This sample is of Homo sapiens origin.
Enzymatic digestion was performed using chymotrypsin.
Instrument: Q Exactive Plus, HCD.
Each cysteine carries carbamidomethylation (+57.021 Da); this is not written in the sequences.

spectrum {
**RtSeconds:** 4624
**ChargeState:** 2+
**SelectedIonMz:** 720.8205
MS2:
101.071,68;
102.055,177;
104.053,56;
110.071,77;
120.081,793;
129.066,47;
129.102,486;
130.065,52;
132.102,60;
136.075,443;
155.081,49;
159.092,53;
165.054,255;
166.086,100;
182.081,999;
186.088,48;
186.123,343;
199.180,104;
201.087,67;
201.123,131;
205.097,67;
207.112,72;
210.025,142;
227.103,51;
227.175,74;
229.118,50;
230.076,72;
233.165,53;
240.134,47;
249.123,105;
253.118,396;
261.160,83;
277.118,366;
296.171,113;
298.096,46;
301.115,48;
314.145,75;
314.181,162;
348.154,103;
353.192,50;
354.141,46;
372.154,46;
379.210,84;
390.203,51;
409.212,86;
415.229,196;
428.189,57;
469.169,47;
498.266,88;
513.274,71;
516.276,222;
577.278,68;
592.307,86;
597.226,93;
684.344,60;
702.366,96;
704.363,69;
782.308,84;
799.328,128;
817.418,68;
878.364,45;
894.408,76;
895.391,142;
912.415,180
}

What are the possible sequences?
GDGAANQGQIFEAY
Conf.: firm

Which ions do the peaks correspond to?
182.081 [y1], 253.118 [y2], 230.076 [b3], 301.115 [b4], 372.154 [b5], 799.328 [b9], 912.415 [b10], 354.141 [b5-H2O], 469.169 [b6-NH3], 597.226 [b7-NH3], 782.308 [b9-NH3], 894.408 [b10-H2O], 895.391 [b10-NH3], 129.066 [internal GA], 186.088 [internal AN], 201.087 [internal EA], 233.165 [internal IF-CO], 249.123 [internal FE-CO], 261.160 [internal IF], 277.118 [internal FE], 314.145 [internal ANQ], 348.154 [internal FEA], 390.203 [internal IFE], 428.189 [internal NQGQ], 101.071 [imm Q], 102.055 [imm E], 120.081 [imm F], 136.075 [imm Y]

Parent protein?
Pyruvate dehydrogenase E1 component subunit alpha, somatic form, mitochondrial (PDHA1, P08559), residues 195 to 208.

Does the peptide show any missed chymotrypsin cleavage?
1 missed: after F11.